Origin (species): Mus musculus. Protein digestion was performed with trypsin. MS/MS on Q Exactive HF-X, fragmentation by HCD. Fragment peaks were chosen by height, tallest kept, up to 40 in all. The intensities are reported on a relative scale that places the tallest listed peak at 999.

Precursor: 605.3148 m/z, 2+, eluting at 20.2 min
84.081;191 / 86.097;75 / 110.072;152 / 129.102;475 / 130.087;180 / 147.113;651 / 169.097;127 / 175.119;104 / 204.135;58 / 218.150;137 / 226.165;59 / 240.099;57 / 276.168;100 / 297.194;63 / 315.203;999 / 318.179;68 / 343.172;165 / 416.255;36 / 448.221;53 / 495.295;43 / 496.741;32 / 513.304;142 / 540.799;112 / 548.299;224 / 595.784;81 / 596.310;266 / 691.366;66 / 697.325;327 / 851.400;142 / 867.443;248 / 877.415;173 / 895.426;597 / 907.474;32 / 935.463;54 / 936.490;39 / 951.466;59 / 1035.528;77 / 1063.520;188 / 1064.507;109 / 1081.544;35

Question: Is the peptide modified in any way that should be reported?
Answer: No reportable modification.

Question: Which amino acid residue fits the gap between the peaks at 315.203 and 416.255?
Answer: The gap amounts to 101.052; the matching residue is threonine (T) at residue mass 101.048.

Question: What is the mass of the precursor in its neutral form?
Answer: In daltons, 1208.615, from (m/z − 1.00728) × 2.

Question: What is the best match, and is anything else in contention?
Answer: EGRPQEPTPAK
Confidence in the match: 0.99

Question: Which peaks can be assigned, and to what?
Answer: [(84.081, "immonium K-NH3"), (129.102, "y(1)-H2O"), (130.087, "y(1)-NH3"), (147.113, "y(1)"), (169.097, "internal PA"), (218.150, "y(2)"), (297.194, "y(3)-H2O"), (315.203, "y(3)"), (343.172, "b(3)"), (416.255, "y(4)"), (448.221, "b(8)(2+)"), (495.295, "y(5)-H2O"), (496.741, "b(9)(2+)"), (513.304, "y(5)"), (540.799, "y(10)(2+)"), (596.310, "precursor-H2O(2+)"), (697.325, "b(6)"), (877.415, "b(8)-H2O"), (895.426, "b(8)"), (1035.528, "a(10)"), (1063.520, "b(10)")]